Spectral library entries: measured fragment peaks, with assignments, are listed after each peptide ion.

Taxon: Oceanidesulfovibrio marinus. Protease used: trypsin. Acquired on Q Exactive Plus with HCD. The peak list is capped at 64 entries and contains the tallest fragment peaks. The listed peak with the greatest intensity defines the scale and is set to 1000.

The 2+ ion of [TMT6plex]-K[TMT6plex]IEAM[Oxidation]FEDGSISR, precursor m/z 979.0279
105.2225 -> 29 | 105.2270 -> 19 | 105.2782 -> 24 |
105.2827 -> 14 | 108.7778 -> 21 | 108.7826 -> 12 |
108.8334 -> 17 | 108.8383 -> 13 | 136.0754 -> 17 |
175.1188 -> 40 = y_1 | 230.1699 -> 36 = intact tag | 236.7489 -> 10 |
245.1238 -> 10 = y_2-NH3 | 303.1774 -> 10 | 345.1967 -> 20 |
390.2083 -> 28 | 402.2544 -> 10 | 461.2457 -> 26 |
516.2977 -> 34 | 519.2877 -> 180 = y_5 | 587.4276 -> 33 = b_1 |
624.3105 -> 22 | 634.3145 -> 23 = y_6 | 700.5118 -> 12 = b_2 |
728.3781 -> 36 | 828.4016 -> 21 | 829.5516 -> 22 = b_3 |
841.4595 -> 20 | 865.4247 -> 43 | 904.5092 -> 12 |
912.5175 -> 13 | 914.5263 -> 15 | 938.0268 -> 25 |
943.4263 -> 12 | 946.5289 -> 82 | 947.0273 -> 1000 = p-CH4SO 2+ |
950.5115 -> 12 | 960.4836 -> 11 | 970.0211 -> 47 = p-H2O 2+ |
1004.5270 -> 14 | 1064.4966 -> 13 = y_10-CH4SO | 1076.6821 -> 14 |
1159.4984 -> 14 | 1374.7666 -> 53 = b_8-CH4SO | 1438.7682 -> 30 = b_8 |
1735.9274 -> 12
Confidence: 99%

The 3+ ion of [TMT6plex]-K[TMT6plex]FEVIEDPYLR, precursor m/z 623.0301
102.0553 -> 15 = E immonium | 104.0532 -> 21 | 110.0715 -> 25 |
120.0809 -> 31 = F immonium | 133.0430 -> 16 | 136.0755 -> 61 = Y immonium |
158.0920 -> 23 = y_1-NH3 | 169.1331 -> 17 | 175.1188 -> 178 = y_1 |
181.0969 -> 19 | 197.1283 -> 16 | 220.1615 -> 18 |
230.1700 -> 96 = intact tag | 233.1283 -> 16 = int(PY-CO) | 237.1678 -> 15 |
248.1804 -> 17 | 261.1231 -> 26 = int(PY) | 263.1388 -> 58 |
271.1760 -> 29 = y_2-NH3 | 280.2198 -> 30 | 294.2169 -> 29 = b_1 2+ |
322.1831 -> 16 | 353.7541 -> 25 | 367.7505 -> 17 = b_2 2+ |
376.2751 -> 98 | 393.7491 -> 15 | 418.2758 -> 30 |
418.7640 -> 23 | 432.2726 -> 188 = b_3 2+ | 467.8099 -> 52 |
473.3278 -> 57 | 481.8069 -> 131 = b_4 2+ | 492.2798 -> 21 |
501.6074 -> 19 | 507.3162 -> 20 | 524.3517 -> 21 |
531.2906 -> 30 = y_4-NH3 | 538.3489 -> 83 = b_5 2+ | 544.3683 -> 20 |
548.3185 -> 871 = y_4 | 561.3556 -> 17 | 590.3703 -> 19 |
602.8702 -> 74 = b_6 2+ | 605.3878 -> 18 | 643.3619 -> 17 |
647.8553 -> 82 | 651.3788 -> 19 = b_7-H2O 2+ | 659.8826 -> 58 |
660.3836 -> 1000 = b_7 2+ | 663.3462 -> 15 = y_5 | 704.3925 -> 59 |
708.9097 -> 44 = b_8 2+ | 786.4907 -> 31 | 790.4412 -> 29 = b_9 2+ |
817.4034 -> 24 | 833.3978 -> 19 | 854.9763 -> 37 |
855.4779 -> 70 | 905.4730 -> 23 = y_7 | 1004.5405 -> 19 = y_8 |
1033.5421 -> 16 | 1161.6324 -> 26 | 1162.6365 -> 33 |
1165.6431 -> 24
Confidence: 99%

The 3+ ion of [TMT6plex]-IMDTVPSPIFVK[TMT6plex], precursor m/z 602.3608
120.0808 -> 158 = F immonium | 150.8457 -> 38 | 150.8536 -> 36 |
157.0969 -> 141 = int(PS-CO) | 167.0812 -> 181 = int(PS-H2O) | 183.1489 -> 561 = int(PI-CO) |
185.0918 -> 198 = int(PS) | 195.0760 -> 82 | 199.1073 -> 69 |
211.1438 -> 390 = int(PI) | 219.1488 -> 66 | 227.1024 -> 82 |
230.1699 -> 234 = intact tag | 264.1338 -> 88 = int(PSP-H2O) | 282.1434 -> 45 = int(PSP) |
284.1236 -> 33 | 308.1598 -> 30 | 315.2588 -> 38 = a_1 |
343.2535 -> 88 = b_1 | 358.2114 -> 95 = int(PIF) | 367.2311 -> 45 |
375.2722 -> 32 | 376.2749 -> 1000 = y_1 | 395.2273 -> 69 = int(PSPI) |
399.1506 -> 47 | 416.7776 -> 234 = y_5 2+ | 460.2923 -> 35 = y_6 2+ |
473.3286 -> 59 | 474.2966 -> 49 = b_2 | 475.3432 -> 530 = y_2 |
488.2745 -> 29 = y_11 3+ | 489.2761 -> 53 | 489.3594 -> 66 |
490.3174 -> 78 | 507.3156 -> 95 | 508.8202 -> 35 = y_7 2+ |
535.7923 -> 35 | 555.2781 -> 28 | 574.3661 -> 64 |
585.3900 -> 40 | 586.3740 -> 45 | 588.3176 -> 64 |
589.3209 -> 338 = b_3 | 622.3453 -> 95 | 622.4112 -> 976 = y_3 |
646.3370 -> 57 | 662.3715 -> 29 = a_4 | 672.3580 -> 132 = b_4-H2O |
690.3687 -> 529 = b_4 | 735.4273 -> 37 | 735.4959 -> 146 = y_4 |
745.4111 -> 40 | 761.4418 -> 133 = a_5 | 771.4278 -> 121 = b_5-H2O |
789.4370 -> 617 = b_5 | 802.4158 -> 46 | 806.4615 -> 31 |
832.5474 -> 210 = y_5 | 919.5814 -> 72 = y_6 | 929.5625 -> 38 |
955.5108 -> 93 = b_7-H2O | 973.5223 -> 123 = b_7 | 978.5145 -> 52 |
1016.6294 -> 63 = y_7
Confidence: 99%

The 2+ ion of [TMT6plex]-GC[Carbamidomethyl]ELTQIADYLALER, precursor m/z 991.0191
110.1102 -> 243 | 110.1151 -> 143 | 110.1658 -> 255 |
110.1707 -> 150 | 110.1751 -> 73 | 110.2214 -> 137 |
110.2263 -> 78 | 136.0756 -> 218 = Y immonium | 158.0923 -> 58 = y_1-NH3 |
175.1189 -> 922 = y_1 | 230.1700 -> 512 = intact tag | 247.7461 -> 73 |
247.8713 -> 72 | 247.8879 -> 66 | 269.1243 -> 61 |
287.1344 -> 83 = y_2-NH3 | 287.1912 -> 157 = b_1 | 304.1613 -> 89 = y_2 |
359.2120 -> 170 | 376.2750 -> 109 | 400.2184 -> 88 = y_3-NH3 |
417.2446 -> 78 = y_3 | 419.2273 -> 62 = a_2 | 444.3019 -> 54 |
447.2219 -> 145 = b_2 | 471.2559 -> 58 = y_4-NH3 | 472.2964 -> 371 |
488.2824 -> 121 = y_4 | 516.2733 -> 154 | 548.2693 -> 130 = a_3 |
551.7914 -> 79 | 557.3860 -> 65 | 576.2643 -> 429 = b_3 |
585.3808 -> 646 | 601.3669 -> 68 = y_5 | 609.3051 -> 81 |
661.3542 -> 67 = a_4 | 689.3489 -> 285 = b_4 | 690.8377 -> 79 |
732.4491 -> 571 | 764.4297 -> 1000 = y_6 | 790.3966 -> 195 = b_5 |
845.5331 -> 479 | 879.4568 -> 82 = y_7 | 918.4555 -> 308 = b_6 |
950.4942 -> 195 = y_8 | 969.0060 -> 99 | 975.5143 -> 55 |
982.0085 -> 161 = p-H2O 2+ | 982.5079 -> 282 = p-NH3 2+ | 1031.5387 -> 191 = b_7 |
1063.5775 -> 130 = y_9 | 1102.5751 -> 102 = b_8 | 1191.6389 -> 96 = y_10 |
1217.6027 -> 572 = b_9 | 1292.6851 -> 163 = y_11 | 1380.6650 -> 75 = b_10 |
1405.7671 -> 121 = y_12 | 1493.7504 -> 85 = b_11 | 1564.7853 -> 67 = b_12 |
1806.9076 -> 69 = b_14 | 1822.8998 -> 95 | 1823.9036 -> 150 |
1824.9065 -> 185
Confidence: 99%